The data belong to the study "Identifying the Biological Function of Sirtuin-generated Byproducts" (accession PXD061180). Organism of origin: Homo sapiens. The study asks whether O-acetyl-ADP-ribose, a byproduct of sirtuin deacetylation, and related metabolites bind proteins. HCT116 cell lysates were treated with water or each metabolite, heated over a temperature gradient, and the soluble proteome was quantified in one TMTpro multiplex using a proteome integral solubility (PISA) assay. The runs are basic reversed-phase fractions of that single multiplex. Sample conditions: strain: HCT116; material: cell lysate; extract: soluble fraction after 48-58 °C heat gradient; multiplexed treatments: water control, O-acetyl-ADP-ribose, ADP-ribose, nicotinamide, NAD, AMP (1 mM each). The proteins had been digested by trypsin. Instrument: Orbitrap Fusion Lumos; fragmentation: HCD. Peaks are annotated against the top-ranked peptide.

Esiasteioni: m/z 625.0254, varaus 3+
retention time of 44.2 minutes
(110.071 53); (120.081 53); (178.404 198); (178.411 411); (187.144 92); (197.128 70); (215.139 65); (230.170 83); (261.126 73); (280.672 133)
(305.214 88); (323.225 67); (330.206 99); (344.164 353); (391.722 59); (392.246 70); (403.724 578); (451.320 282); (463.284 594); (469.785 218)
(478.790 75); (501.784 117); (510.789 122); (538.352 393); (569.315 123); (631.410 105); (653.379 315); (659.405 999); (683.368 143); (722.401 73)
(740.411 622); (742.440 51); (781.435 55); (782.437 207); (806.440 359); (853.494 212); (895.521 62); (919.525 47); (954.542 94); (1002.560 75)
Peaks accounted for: y(1) +K[TMTpro] = 451.32, y(2) +S = 538.35, y(3) +D = 653.38, y(4) +S = 740.41, y(5) +L = 853.49, y(6) +T = 954.54, b(1) +[TMTpro]-S = 392.25, b(2) +A = 463.28, b(4) +PV = 659.41, b(5) +M[Oxidation] = 806.44, b(6) +L = 919.53, y(4)-H2O = 722.40, b(5)-CH4SO = 742.44, b(7)-H2O = 1002.56, a(4) = 631.41, internal-LT-CO = 187.14, internal-PV = 197.13, internal-LT = 215.14, internal-M[Oxidation]L = 261.13, internal-PVM[Oxidation] = 344.16, intact tag = 305.21
Sequence: [TMTpro]-SAPVM[Oxidation]LTLSDSK[TMTpro]
Probability: 99%
Molecular formula: C69[13C]14H143N15[15N]4O26S
Theoretical neutral mass: 1872.0523 Da
Precursor mass error: +1.1 ppm
Share of listed intensity explained: 64%
From protein: Retinoblastoma-binding protein 5 (RBBP5, Q15291)
Position in protein: 130-141